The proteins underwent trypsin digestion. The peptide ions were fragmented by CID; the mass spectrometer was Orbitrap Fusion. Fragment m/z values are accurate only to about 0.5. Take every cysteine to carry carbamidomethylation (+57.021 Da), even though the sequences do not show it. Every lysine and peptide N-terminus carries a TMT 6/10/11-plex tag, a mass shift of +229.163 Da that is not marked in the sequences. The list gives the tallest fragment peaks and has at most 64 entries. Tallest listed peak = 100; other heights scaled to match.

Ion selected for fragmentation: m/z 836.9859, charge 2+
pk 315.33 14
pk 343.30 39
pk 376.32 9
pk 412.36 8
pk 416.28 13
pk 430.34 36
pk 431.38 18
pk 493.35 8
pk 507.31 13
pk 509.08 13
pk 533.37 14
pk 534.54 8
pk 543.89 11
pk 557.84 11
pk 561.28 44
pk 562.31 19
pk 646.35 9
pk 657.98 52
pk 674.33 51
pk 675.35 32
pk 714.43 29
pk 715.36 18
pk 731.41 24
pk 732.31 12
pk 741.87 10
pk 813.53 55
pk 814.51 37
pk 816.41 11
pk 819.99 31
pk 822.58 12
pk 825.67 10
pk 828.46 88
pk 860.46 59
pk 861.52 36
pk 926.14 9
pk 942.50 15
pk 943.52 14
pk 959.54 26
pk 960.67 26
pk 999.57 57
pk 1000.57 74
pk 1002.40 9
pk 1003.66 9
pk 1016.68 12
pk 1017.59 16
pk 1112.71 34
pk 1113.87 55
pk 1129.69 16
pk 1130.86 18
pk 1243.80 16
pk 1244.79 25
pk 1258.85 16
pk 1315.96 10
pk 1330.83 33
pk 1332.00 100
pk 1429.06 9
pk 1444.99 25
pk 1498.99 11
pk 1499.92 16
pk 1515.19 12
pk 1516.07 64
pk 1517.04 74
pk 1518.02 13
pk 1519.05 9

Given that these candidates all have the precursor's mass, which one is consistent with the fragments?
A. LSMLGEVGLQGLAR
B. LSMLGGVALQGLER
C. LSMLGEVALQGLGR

A.

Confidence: very strong
What each peak is: parent-H2O^2 (828.46), b6 (860.46), y10 (999.57), y8 (813.53), b4 (674.33), b3 (561.28), b1 (343.30), y8+i (814.51), b6+i (861.52), b2 (430.34), y11 (1112.71), y13 (1330.83), y7 (714.43), b7 (959.54), b5 (731.41), b3+i (562.31), y12 (1243.80), b9 (1129.69), y9 (942.50), a3 (533.37), a1 (315.33), y4 (416.28), b5+i (732.31), b8 (1016.68), b13 (1498.99), a4 (646.35), b2-H2O (412.36)